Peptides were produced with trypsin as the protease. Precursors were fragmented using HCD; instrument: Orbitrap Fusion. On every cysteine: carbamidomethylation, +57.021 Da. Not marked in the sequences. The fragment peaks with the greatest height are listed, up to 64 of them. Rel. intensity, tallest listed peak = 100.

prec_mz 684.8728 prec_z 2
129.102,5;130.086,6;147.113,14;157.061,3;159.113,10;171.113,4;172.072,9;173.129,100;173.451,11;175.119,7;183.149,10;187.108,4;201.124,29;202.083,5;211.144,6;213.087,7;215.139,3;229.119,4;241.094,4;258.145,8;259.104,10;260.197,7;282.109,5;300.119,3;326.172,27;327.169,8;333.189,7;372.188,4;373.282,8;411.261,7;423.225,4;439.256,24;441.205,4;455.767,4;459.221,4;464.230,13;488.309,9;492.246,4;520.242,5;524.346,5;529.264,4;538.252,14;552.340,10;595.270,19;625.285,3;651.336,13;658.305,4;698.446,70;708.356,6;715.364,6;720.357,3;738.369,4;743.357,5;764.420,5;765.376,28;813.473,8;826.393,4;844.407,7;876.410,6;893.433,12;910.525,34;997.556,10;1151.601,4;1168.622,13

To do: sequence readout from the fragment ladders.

A neutral mass of 1367.731 Da follows from the precursor at m/z 684.8728 with charge 2+.

y ladder from the C-terminus, baseline water + proton = 19.018:
y1 147.113: +128.095 = K
y2 260.197: +113.084 = L/I
y3 373.282: +113.085 = L/I
y4 488.309: +115.027 = D
y6 698.446: +210.137 = maybe L/I + P; order not shown
y7 813.473: +115.027 = D
y8 910.525: +97.052 = P
y9 997.556: +87.031 = S
y11 1168.622: +171.066 = maybe G + N; order not shown
Intact peptide (MH+) less the final y ion: 200.12 = maybe L/I + S, or T + V; order not shown

b series, N-terminal residue first, counted from a proton (1.007):
b2 201.124: +200.117 = maybe L/I + S, or T + V; order not shown
b3 258.145: +57.021 = G
b4 372.188: +114.043 = N
b5 459.221: +87.033 = S

Sequence with mass gaps: [200.117]GNSPD[210.137]DLLK. L is written for L/I.

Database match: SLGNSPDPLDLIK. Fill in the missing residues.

200.117: SL, 200.116 by calculation
210.137: PL, 210.137 by calculation
Peptide mass: 1367.730 Da (calculated).

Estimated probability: 0.99
Peak labels: 129.10 y1-18; 130.09 y1-17; 147.11 y1; 171.11 int(LG); 172.07 int(GN); 173.13 a2; 183.15 int(PL-28); 201.12 b2; 202.08 int(NS); 211.14 int(PL); 213.09 int(PD); 229.12 int(LD); 241.09 int(GNS-18); 258.15 b3; 259.10 int(GNS); 260.20 y2; 282.11 int(SPD-18); 300.12 int(SPD); 326.17 int(DPL); 372.19 b4; 373.28 y3; 423.23 int(PDPL); 439.26 int(PLDL); 441.21 b5-18; 455.77 y8^2; 459.22 b5; 488.31 y4; 538.25 int(PDPLD); 552.34 int(PLDLI); 651.34 int(PDPLDL); 698.45 y6; 813.47 y7; 910.53 y8; 997.56 y9; 1151.60 y11-17; 1168.62 y11